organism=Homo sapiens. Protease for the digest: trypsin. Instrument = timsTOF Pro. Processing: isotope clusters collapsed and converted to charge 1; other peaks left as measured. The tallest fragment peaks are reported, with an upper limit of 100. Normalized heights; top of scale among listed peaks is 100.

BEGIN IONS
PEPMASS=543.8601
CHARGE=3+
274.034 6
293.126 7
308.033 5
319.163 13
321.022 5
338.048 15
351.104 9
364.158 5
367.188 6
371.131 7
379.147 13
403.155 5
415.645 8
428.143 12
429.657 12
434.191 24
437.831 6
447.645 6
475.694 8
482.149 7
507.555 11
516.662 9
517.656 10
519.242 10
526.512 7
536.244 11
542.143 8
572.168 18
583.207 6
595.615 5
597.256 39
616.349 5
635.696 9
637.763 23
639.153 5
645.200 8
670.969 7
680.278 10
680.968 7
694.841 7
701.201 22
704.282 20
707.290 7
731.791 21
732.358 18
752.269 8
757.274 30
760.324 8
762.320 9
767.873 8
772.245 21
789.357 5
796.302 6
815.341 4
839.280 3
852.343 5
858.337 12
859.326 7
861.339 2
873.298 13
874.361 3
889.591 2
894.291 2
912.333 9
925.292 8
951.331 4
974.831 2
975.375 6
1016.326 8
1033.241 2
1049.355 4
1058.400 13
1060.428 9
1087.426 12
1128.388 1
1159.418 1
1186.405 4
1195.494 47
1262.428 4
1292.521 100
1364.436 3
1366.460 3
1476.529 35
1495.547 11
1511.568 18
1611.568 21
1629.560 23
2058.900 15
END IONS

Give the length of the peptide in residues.
A total of 13 residues.

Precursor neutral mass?
The value is 1628.558 Da, the product of (m/z − 1.00728) and 3.

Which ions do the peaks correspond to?
y11 1292.521 | y10 1195.494 | y5 597.256 | y6 757.274 | y4 434.191 | prec 1629.560 | y11-H2O++ 637.763 | b5 701.201 | b6 772.245 | y12++ 704.282 | b4 572.168 | b2 338.048 | y3 319.163 | y6++ 379.147 | y9 1058.400 | b7 873.298 | b7-H2O++ 428.143 | y7 858.337 | b5++ 351.104 | y8-NH3 912.333

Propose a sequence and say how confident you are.
  C(cys)DPHEATC(cam)YDDGK (90%)

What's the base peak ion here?
The ion at m/z 1292.521 is y11, corresponding to the last 11 residues (PHEATCYDDGK), charge 1+.